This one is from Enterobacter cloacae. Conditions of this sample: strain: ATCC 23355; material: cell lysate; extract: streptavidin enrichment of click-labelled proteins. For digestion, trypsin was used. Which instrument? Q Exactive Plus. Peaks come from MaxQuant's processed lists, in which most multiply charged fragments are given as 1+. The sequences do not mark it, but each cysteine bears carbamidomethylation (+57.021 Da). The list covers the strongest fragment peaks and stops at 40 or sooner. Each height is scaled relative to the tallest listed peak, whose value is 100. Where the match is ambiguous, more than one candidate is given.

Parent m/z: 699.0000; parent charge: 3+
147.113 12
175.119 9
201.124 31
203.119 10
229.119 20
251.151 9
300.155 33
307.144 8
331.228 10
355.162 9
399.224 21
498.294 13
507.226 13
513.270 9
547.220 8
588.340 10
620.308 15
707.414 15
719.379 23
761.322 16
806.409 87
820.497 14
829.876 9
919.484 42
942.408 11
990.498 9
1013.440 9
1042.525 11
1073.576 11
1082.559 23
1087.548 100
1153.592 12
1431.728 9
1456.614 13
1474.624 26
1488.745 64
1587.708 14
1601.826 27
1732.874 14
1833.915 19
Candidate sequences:
1) FMNDASIYAYLSMQEAIK (90%)
Mods: none; Monoisotopic mass: 2093.9802 Da
Peak labels: y7+ 806.409, y8+ 919.484, y6+ 719.379, y9+ 1082.559, b7-H2O+ 761.322, y1+ 147.113, y10+ 1153.592, b8+ 942.408, y5+ 588.340, b9+ 1013.440